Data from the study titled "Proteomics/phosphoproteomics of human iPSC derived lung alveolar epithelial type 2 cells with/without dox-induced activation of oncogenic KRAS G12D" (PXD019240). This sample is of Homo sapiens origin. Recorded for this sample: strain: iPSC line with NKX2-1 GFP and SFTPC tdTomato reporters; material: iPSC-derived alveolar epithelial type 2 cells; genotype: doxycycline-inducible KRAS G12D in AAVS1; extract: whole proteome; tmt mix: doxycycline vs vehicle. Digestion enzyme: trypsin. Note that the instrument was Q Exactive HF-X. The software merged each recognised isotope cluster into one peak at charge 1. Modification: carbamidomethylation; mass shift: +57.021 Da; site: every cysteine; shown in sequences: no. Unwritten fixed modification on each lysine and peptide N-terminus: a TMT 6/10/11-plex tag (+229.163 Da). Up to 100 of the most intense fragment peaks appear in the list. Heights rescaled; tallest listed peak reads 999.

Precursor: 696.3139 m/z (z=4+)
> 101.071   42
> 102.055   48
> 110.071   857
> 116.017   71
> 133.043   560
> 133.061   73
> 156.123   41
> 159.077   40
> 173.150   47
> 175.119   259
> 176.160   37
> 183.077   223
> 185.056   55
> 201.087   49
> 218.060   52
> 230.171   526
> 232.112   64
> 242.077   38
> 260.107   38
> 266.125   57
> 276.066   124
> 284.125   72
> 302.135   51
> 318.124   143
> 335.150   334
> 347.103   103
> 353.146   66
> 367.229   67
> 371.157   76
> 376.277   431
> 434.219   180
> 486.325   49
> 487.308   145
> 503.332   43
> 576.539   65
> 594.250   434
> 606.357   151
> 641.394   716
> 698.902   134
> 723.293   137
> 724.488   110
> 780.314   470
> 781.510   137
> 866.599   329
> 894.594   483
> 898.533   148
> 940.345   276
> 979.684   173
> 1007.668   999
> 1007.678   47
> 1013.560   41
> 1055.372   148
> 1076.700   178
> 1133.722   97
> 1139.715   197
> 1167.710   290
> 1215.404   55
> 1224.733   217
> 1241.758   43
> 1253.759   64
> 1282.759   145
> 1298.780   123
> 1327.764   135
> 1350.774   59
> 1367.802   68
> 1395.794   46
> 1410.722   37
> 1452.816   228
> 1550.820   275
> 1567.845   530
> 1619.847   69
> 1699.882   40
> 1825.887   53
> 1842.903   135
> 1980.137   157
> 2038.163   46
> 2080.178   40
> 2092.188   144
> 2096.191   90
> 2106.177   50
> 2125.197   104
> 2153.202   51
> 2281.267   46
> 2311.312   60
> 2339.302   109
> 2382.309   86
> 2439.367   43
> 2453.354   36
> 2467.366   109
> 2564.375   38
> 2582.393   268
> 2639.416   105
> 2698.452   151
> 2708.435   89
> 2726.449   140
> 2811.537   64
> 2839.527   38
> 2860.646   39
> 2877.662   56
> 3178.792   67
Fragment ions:
mz,ion
175.119,y1 +R
335.150,y2 +C
434.219,y3 +V
594.250,y4 +C
723.293,y5 +E
780.314,y6 +G
940.345,y7 +C
1055.372,y8 +D
1215.404,y9 +C
367.229,b1 +H
724.488,b2 +K
781.510,b3 +G
894.594,b4 +L
1007.678,b5 +L
1167.710,b6 +C
1224.733,b7 +G
1395.794,b9 +GN
1452.816,b10 +G
1567.845,b11 +D
1842.903,b13 +CD
318.124,y2-NH3
353.146,y5-H2O^2
1550.820,b11-NH3
1825.887,b13-NH3
866.599,a4
979.684,a5
1139.715,a6
1367.802,a9
347.103,internal CGE
102.055,Imm-E
110.071,Imm-H
133.043,Imm-C(cam)
230.171,tag ion
Best match: HKGLLCGGNGDCDCGECVCR
Conf.: 99%
Mods: only the fixed ones; Molecular formula: C103[13C]8H182N34[15N]2O37S5; Monoisotopic mass: 2781.2279 Da; Explained intensity: 52%; Cleavages seen: 18 of 19; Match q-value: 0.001; Protein: Integrin beta-6 (ITGB6, P18564)